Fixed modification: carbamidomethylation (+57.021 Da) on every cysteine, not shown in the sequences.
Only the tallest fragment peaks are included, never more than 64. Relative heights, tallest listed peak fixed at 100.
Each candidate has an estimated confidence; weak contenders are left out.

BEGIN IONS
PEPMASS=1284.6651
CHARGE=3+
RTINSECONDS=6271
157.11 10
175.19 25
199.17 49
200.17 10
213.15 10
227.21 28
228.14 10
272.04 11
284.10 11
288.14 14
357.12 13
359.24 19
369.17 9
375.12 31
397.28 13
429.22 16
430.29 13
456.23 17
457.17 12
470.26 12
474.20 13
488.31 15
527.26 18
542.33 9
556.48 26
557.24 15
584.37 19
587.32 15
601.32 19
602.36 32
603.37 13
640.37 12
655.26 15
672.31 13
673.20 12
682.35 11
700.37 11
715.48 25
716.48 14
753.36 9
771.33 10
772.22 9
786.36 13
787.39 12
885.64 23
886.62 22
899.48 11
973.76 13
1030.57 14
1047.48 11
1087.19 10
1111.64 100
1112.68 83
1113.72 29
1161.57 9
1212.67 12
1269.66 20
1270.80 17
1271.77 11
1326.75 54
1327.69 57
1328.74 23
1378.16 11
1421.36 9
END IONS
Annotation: y1-H2O 157.11; y1 175.19; a2 199.17; b2 227.21; y2 288.14; y3 359.24; b4 429.22; y4 430.29; y11^2 556.48; y6-H2O 584.37; b6 601.32; y6 602.36; y6 M+1 603.37; b7-H2O 682.35; b7 700.37; y7 715.48; y7 M+1 716.48; b8-H2O 753.36; b8 771.33; y9 885.64; b10 899.48; y11 1111.64; y11 M+1 1112.68; y12 1212.67; y13 1269.66; y13 M+1 1270.80; y14 1326.75
Candidate: LISDGDVAGAISACRPDSGTDLLAGIGGTPEGIITAAAIR
Certainty: 90%
Lower-ranked matches: n/a
Mods: only the fixed ones
Calculated mass: 3850.9735 Da
Error: -0.0 ppm
Bond coverage: 17 of 39
Taxon: Mycolicibacterium smegmatis
Order taken from the database: S3-D4, G5-D6, G9-A10, I11-I26, P30-E31, G32-I33, T35-A36

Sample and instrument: The sample analysed here came from Mycolicibacterium smegmatis. Experimental condition: material: whole cells; medium: Middlebrook 7H9; time: mid-exponential phase (OD600 0.8); genotype: nagA deletion mutant. The protein sample was treated with trypsin for digestion. The mass spectrometer used for acquisition was Orbitrap Fusion. Fragment masses are of low resolution, good to about 0.5 m/z.